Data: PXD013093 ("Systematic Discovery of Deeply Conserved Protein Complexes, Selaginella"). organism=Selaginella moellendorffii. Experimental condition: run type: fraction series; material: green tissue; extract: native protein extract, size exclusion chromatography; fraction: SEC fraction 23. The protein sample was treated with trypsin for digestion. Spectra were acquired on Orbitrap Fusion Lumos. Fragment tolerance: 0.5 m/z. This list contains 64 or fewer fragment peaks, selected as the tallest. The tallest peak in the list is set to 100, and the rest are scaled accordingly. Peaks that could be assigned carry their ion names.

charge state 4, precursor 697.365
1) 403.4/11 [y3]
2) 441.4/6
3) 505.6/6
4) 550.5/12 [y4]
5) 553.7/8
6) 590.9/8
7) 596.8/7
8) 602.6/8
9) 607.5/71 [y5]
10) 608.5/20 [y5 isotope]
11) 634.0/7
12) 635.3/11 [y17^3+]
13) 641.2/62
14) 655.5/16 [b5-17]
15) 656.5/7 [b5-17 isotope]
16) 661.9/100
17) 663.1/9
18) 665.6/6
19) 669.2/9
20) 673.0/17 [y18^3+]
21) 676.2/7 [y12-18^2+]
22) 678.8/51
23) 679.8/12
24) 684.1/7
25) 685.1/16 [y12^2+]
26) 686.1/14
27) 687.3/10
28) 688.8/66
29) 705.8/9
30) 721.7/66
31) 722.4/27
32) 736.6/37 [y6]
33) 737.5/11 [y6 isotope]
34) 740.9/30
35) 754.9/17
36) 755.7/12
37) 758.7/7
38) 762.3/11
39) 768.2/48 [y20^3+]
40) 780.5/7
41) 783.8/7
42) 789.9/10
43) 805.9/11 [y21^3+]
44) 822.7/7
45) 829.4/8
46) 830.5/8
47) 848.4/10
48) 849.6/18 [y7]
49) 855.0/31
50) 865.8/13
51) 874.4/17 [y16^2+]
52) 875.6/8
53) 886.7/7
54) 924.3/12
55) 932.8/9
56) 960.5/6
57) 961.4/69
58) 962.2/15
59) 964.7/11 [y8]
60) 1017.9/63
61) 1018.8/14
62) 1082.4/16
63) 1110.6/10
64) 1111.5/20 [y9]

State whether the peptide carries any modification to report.
No modifications to list.

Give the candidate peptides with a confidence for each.
1) QPFLWVIRPGSHLGSFDLEGFVER: 0.99

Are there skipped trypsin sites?
Zero missed sites.

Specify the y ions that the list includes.
y3, y4, y5, y6, y7, y8, y9, y12, y16, y17, y18, y20 and y21.

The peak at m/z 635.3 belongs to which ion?
What appears at m/z 635.3 is y17^3+, namely the last 17 residues (RPGSHLGSFDLEGFVER), charge 3+.

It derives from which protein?
Glycosyltransferase (SELMODRAFT_187154, D8TBQ9), residues 351 to 374; the same sequence is also encoded elsewhere (other genes: 1).